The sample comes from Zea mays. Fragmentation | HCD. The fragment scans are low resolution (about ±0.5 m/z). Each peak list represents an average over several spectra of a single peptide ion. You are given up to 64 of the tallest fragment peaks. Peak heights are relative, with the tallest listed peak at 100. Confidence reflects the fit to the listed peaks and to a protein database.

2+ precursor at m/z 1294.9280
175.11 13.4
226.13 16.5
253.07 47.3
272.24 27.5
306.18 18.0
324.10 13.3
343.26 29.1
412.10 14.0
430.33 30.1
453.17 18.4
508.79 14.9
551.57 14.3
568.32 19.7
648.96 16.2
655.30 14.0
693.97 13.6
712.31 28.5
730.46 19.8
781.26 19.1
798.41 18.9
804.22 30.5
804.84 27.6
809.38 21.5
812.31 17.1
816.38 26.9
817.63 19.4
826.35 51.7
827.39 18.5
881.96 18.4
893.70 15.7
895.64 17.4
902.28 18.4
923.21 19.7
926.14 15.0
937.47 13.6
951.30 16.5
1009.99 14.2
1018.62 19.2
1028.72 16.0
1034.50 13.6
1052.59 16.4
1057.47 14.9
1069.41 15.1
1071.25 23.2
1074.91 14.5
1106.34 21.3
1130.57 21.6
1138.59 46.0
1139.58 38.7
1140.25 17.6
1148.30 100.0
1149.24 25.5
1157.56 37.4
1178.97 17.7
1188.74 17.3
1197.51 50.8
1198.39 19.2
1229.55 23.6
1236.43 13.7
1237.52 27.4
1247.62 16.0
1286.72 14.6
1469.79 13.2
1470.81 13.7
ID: HDAEDSGNPSFS[+79.9663]S[+79.9663]S[+79.9663]DEQESAPR
P(correct): 0.35
Competing matches: HDAEDSGNPSFSS[+79.9663]S[+79.9663]DEQES[+79.9663]APR (confidence 0.15); HDAEDSGNPS[+79.9663]FS[+79.9663]S[+79.9663]SDEQESAPR (confidence 0.15); HDAEDSGNPSFS[+79.9663]S[+79.9663]SDEQES[+79.9663]APR (confidence 0.10); anything else (confidence 0.25)
Localization is not certain.
Annotation, taking the likeliest candidate:
- y(1), 175.11
- b(2), 253.07
- y(2), 272.24
- b(3)-H2O, 306.18
- b(3), 324.10
- y(3), 343.26
- y(4), 430.33
- b(4), 453.17
- b(5), 568.32
- b(6), 655.30
- b(7), 712.31
- y(7)-H2O or a(8), 798.41
- b(8)-NH3, 809.38
- y(7), 816.38
- b(8), 826.35
- b(8) iso1, 827.39
- b(19)-H3PO4²⁺, 1074.91
- b(11), 1157.56